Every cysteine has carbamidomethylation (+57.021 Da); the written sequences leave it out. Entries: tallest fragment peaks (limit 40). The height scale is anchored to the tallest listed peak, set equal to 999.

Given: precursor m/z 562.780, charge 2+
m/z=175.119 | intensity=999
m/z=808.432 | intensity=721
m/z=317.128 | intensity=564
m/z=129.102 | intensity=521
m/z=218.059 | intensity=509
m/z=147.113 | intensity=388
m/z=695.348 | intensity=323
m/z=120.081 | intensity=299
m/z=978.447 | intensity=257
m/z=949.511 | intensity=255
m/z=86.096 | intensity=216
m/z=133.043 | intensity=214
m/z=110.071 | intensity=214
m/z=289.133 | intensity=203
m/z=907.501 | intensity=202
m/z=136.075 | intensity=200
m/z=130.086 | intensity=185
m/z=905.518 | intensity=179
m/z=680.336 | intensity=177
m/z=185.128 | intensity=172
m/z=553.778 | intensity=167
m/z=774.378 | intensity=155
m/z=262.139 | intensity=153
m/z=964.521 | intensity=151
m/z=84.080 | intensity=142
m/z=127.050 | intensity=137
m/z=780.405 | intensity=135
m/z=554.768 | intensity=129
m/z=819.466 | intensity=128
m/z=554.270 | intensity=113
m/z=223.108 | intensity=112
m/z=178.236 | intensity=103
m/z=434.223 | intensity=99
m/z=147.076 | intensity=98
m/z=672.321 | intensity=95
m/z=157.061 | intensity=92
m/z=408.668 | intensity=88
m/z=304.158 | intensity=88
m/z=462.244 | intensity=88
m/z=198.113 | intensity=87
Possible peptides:
1) CGVLNRYDK	0.99
Formula: C47H77N15O15S; Calculated monoisotopic mass: 1123.5444 Da; Share of listed intensity explained: 59%; Cleavages seen: 6 of 8; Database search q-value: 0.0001; Stretches of unproven order: N5-Y7
Identified fragments: [(84.080, "imm(K-NH3)"), (86.096, "imm(L/I)"), (129.102, "y1-H2O"), (130.086, "y1-NH3"), (133.043, "a1"), (136.075, "imm(Y)"), (147.113, "y1"), (218.059, "b2"), (262.139, "y2"), (289.133, "a3"), (317.128, "b3"), (553.778, "prec-H2O^2+"), (554.270, "prec-NH3^2+"), (554.768, "prec-NH3^2+ isotope"), (695.348, "y5"), (808.432, "y6"), (907.501, "y7"), (964.521, "y8"), (978.447, "b8")]

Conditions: Sampled organism(s): Prevotella intermedia ATCC 25611 = DSM 20706. Conditions of this sample: strain: ATCC 25611; medium: brain-heart infusion and tryptic soy broth with hemin, vitamin K and cysteine; time: 24 h growth. Proteins were subjected to digestion with trypsin. Spectra from Orbitrap Fusion Lumos.